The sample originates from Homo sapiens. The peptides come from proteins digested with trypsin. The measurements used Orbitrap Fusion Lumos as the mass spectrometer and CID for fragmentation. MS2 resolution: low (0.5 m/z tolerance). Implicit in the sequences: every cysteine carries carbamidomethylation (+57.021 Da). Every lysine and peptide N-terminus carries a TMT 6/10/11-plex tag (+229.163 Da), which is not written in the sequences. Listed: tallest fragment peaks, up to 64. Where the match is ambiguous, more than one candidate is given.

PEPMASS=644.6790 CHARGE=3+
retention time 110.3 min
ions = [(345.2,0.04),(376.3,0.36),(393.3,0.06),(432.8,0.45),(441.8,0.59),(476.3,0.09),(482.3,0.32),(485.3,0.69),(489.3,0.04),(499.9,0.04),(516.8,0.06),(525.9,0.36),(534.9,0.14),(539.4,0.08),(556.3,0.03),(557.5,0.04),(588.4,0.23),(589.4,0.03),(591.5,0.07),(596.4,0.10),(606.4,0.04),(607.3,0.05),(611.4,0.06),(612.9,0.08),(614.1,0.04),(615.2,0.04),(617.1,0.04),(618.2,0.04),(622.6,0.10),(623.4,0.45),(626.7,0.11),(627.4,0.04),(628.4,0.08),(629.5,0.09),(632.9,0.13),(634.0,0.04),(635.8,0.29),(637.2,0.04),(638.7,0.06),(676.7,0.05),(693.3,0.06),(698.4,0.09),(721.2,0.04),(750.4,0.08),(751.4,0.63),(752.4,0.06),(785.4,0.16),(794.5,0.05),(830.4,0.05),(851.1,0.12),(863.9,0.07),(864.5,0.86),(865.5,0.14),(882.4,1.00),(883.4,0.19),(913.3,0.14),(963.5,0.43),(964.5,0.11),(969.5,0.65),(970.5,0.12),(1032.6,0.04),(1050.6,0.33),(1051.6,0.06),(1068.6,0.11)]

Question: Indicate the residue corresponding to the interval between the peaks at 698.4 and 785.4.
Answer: Difference 87.0, in line with serine (S) (residue mass 87.0).

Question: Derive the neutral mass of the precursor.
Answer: Neutral mass = 3 × (m/z − 1.00728) = 1931.015 Da.

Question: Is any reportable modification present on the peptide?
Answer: No, none.

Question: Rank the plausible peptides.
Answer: NLMYLVSPSSEHLGR, firm, 99%

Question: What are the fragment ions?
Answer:
  345.2 y3
  482.3 y4
  611.4 y5
  698.4 y6
  785.4 y7
  393.3 y7++
  882.4 y8
  441.8 y8++
  969.5 y9
  485.3 y9++
  1068.6 y10
  534.9 y10++
  591.5 y11++
  588.4 b3
  751.4 b4
  864.5 b5
  963.5 b6
  1050.6 b7
  525.9 b7++
  794.5 b12++
  851.1 b13++
  476.3 y9-H2O++
  432.8 b5++ or y8-H2O++
  589.4 b3 iso1
  752.4 b4 iso1
  865.5 b5 iso1
  883.4 y8 iso1
  964.5 b6 iso1
  970.5 y9 iso1
  1051.6 b7 iso1

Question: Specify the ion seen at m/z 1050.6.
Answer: Identity of m/z 1050.6: b7 - the first 7 residues (NLMYLVS), charge 1+.

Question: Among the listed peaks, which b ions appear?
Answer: b3, b4, b5, b6, b7, b12 and b13.

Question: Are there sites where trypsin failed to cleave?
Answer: No.